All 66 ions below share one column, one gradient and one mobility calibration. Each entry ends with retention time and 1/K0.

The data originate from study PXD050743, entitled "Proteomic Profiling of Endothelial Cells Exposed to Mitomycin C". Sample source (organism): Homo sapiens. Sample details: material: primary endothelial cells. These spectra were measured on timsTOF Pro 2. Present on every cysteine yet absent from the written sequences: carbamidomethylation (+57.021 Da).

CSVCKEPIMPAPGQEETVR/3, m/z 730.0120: 22.2 min, 1/K0 0.912
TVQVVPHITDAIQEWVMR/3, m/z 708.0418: 58.2 min, 1/K0 0.995
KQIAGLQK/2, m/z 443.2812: 8.5 min, 1/K0 0.812
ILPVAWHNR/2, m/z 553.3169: 23.4 min, 1/K0 0.913
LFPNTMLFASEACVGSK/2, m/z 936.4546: 52.7 min, 1/K0 1.160
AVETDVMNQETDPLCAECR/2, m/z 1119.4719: 31.5 min, 1/K0 1.206
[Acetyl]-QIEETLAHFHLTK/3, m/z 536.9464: 51.0 min, 1/K0 0.818
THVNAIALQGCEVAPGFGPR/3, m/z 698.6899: 34.8 min, 1/K0 0.920
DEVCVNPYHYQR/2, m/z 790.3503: 17.8 min, 1/K0 1.049
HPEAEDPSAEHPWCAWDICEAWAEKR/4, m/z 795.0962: 43.6 min, 1/K0 1.052
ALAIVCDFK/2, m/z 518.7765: 36.4 min, 1/K0 0.873
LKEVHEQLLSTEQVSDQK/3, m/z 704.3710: 18.2 min, 1/K0 0.913
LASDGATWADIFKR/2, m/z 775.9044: 43.8 min, 1/K0 1.128
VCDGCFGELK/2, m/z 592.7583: 20.1 min, 1/K0 0.921
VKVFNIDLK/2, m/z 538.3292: 36.9 min, 1/K0 0.876
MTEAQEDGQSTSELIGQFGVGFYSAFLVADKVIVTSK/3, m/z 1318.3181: 64.0 min, 1/K0 1.192
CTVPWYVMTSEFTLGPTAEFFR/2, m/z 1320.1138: 63.3 min, 1/K0 1.360
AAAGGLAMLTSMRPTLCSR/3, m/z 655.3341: 46.7 min, 1/K0 0.930
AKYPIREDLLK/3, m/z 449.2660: 20.6 min, 1/K0 0.806
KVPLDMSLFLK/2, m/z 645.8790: 51.1 min, 1/K0 0.969
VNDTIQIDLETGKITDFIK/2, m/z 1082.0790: 54.2 min, 1/K0 1.221
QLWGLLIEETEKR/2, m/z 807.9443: 50.5 min, 1/K0 1.133
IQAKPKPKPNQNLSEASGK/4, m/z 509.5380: 6.9 min, 1/K0 0.866
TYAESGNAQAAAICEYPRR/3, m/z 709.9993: 17.6 min, 1/K0 0.983
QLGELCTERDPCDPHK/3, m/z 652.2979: 13.4 min, 1/K0 0.884
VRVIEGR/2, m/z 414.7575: 7.9 min, 1/K0 0.786
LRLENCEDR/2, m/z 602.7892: 9.4 min, 1/K0 0.925
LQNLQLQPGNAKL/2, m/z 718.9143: 33.4 min, 1/K0 1.025
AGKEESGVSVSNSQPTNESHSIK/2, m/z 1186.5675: 9.5 min, 1/K0 1.230
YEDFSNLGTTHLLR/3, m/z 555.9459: 36.1 min, 1/K0 0.877
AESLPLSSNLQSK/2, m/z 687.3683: 25.6 min, 1/K0 1.020
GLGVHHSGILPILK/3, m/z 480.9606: 33.2 min, 1/K0 0.871
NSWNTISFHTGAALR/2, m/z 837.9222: 33.9 min, 1/K0 1.085
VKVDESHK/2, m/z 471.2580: 0.6 min, 1/K0 0.804
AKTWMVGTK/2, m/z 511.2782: 13.7 min, 1/K0 0.860
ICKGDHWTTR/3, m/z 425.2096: 7.3 min, 1/K0 0.775
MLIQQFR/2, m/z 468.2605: 27.6 min, 1/K0 0.834
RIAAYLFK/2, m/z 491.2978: 25.0 min, 1/K0 0.870
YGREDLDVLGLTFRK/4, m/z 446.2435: 41.9 min, 1/K0 0.778
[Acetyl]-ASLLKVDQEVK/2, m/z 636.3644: 36.1 min, 1/K0 0.992
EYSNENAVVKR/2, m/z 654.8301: 8.2 min, 1/K0 0.965
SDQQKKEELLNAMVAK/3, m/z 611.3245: 21.7 min, 1/K0 0.913
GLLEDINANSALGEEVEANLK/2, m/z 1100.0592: 55.0 min, 1/K0 1.249
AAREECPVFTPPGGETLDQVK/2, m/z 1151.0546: 32.7 min, 1/K0 1.273
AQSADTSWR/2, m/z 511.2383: 9.5 min, 1/K0 0.849
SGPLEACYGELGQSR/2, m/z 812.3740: 26.6 min, 1/K0 1.052
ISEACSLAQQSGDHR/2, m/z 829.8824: 11.0 min, 1/K0 1.110
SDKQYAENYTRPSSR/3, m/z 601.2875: 7.9 min, 1/K0 0.879
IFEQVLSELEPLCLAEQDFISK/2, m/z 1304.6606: 63.2 min, 1/K0 1.364
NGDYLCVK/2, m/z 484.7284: 20.5 min, 1/K0 0.805
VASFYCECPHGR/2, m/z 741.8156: 13.6 min, 1/K0 1.010
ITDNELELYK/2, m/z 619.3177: 26.8 min, 1/K0 0.942
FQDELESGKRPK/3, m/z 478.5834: 9.4 min, 1/K0 0.751
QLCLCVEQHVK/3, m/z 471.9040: 21.4 min, 1/K0 0.781
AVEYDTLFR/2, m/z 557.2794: 42.5 min, 1/K0 0.878
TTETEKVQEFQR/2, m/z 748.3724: 11.3 min, 1/K0 1.024
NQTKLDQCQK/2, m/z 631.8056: 5.8 min, 1/K0 0.965
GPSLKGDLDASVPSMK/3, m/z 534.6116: 27.7 min, 1/K0 0.810
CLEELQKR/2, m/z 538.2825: 10.1 min, 1/K0 0.904
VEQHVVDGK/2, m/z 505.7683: 6.5 min, 1/K0 0.859
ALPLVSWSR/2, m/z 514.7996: 42.0 min, 1/K0 0.860
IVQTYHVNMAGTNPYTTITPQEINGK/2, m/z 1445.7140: 37.5 min, 1/K0 1.392
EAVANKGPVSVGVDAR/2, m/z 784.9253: 15.8 min, 1/K0 1.064
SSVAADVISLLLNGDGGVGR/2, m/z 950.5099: 62.8 min, 1/K0 1.239
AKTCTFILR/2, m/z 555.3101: 19.7 min, 1/K0 0.920
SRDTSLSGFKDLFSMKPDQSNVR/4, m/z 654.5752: 40.9 min, 1/K0 0.940